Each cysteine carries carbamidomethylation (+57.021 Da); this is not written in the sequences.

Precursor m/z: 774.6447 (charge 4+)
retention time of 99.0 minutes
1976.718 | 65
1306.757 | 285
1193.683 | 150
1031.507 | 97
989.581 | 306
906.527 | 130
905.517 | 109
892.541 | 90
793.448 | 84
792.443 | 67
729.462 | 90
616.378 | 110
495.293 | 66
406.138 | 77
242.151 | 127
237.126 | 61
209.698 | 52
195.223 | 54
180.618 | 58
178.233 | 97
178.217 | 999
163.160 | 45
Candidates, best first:
1. TDTAK(+114.04)SLAESLDQAESPTFPYLNTLLR [60%]
Annotated peaks:
1976.718 | 65 n/a
1306.757 | 285 n/a
1193.683 | 150 n/a
1031.507 | 97 b9
989.581 | 306 y8
906.527 | 130 n/a
905.517 | 109 n/a
892.541 | 90 y7
793.448 | 84 n/a
792.443 | 67 n/a
729.462 | 90 y6
616.378 | 110 y5
495.293 | 66 y8^2
406.138 | 77 n/a
242.151 | 127 n/a
237.126 | 61 n/a
209.698 | 52 n/a
195.223 | 54 n/a
180.618 | 58 n/a
178.233 | 97 n/a
178.217 | 999 n/a
163.160 | 45 n/a

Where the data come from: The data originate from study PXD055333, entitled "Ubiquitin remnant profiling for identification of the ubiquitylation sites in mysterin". The sample was prepared from Homo sapiens. Sample conditions: strain: HEK293T; material: cells; genotype: mysterin RING finger and ATPase mutant (H4014N/K2426A/K2775A) overexpression; extract: K-ε-GG ubiquitin remnant peptide enrichment. Proteins were cut into peptides with trypsin. Fragmentation by HCD; spectra measured on Orbitrap Fusion Lumos.